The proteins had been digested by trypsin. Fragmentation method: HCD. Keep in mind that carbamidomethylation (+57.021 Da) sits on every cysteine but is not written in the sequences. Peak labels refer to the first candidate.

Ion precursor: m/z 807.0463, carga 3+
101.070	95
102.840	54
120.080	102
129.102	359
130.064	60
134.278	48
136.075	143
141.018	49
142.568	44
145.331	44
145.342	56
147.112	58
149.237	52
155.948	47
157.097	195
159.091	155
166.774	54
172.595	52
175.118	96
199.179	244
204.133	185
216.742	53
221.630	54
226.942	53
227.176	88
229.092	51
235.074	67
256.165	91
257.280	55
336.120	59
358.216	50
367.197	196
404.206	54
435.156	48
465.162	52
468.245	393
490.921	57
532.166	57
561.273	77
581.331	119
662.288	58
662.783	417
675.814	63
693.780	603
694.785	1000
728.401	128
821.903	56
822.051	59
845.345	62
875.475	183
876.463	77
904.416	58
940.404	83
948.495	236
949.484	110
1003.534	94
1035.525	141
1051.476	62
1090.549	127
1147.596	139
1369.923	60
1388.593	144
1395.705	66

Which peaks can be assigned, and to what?
y1 +K	147.112
y2 +G	204.133
y3 +Y	367.197
y4 +T	468.245
y5 +I	581.331
y6 +F	728.401
y7 +F	875.475
y8 +Q	1003.534
y9 +S	1090.549
y10 +G	1147.596
b2 +GV	157.097
b3 +V	256.165
b6 +SM(ox)A	561.273
a2	129.102
immonium Q	101.070
immonium F	120.080
immonium Y	136.075

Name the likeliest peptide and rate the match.
GVVSM(ox)ANNGPNTNGSQFFITYGK (prob. 0.99)